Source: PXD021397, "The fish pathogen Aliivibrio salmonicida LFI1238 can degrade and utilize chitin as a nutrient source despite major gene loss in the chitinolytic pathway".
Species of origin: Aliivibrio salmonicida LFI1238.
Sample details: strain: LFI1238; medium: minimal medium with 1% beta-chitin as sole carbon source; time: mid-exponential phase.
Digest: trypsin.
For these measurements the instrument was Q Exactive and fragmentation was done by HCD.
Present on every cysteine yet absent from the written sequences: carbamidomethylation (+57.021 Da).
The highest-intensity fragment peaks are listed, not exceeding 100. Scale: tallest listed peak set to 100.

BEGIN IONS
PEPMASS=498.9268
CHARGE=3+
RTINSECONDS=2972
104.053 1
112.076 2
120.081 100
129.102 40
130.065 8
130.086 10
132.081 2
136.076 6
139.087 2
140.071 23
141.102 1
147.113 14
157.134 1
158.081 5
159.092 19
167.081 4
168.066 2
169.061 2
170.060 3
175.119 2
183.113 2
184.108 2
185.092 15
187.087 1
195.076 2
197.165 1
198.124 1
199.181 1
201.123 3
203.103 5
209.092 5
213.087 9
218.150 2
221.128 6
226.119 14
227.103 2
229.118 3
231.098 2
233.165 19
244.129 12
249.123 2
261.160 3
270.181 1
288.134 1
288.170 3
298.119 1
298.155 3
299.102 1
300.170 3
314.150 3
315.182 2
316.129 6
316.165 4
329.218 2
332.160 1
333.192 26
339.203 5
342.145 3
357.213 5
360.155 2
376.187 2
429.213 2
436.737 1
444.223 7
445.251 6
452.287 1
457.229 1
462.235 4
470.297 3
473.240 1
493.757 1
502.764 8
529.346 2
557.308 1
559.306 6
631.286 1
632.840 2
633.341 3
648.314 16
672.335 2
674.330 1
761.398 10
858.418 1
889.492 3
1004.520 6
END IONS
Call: ETFIDKIWEWK
How sure: 99%
Modifications: none
Molecular formula: C73H103N15O19
Theoretical neutral mass: 1493.7555 Da
Precursor error: +2.1 ppm
Backbone bonds with an ion: 9 of 10
Protein match: Valine--tRNA ligase (valS, B6EMT0)
Organism: Aliivibrio salmonicida
Measured neutral mass: 1493.759 Da
Order not shown by the fragments: E1-T2
Annotation: y(1) 147.113, y(2) 333.192, y(3) 462.235, y(4) 648.314, y(5) 761.398, y(6) 889.492, y(6)++ 445.251, y(7) 1004.520, y(7)++ 502.764, y(8)++ 559.306, y(9)++ 632.840, b(2) 231.098, y(1)-H2O 129.102, y(1)-NH3 130.086, y(2)-H2O 315.182, y(2)-NH3 316.165, y(3)-H2O 444.223, y(4)-NH3 631.286, y(6)-NH3++ 436.737, y(7)-H2O++ 493.757, b(2)-H2O 213.087, b(3)-H2O 360.155, b(4)-H2O 473.240, a(2) 203.103, int. ID-CO 201.123, int. TF-CO 221.128, int. ID 229.118, int. FI-CO 233.165, int. DK 244.129, int. TF 249.123, int. FI 261.160, int. WE-CO 288.134, int. WE-H2O 298.119, int. IW 300.170, int. WE 316.129, int. IDK 357.213, int. FID 376.187, int. IWE 429.213, int. IDKI 470.297, int. KIWE 557.308, imm. F 120.081, imm. W 159.092, y(9)++ iso1 633.341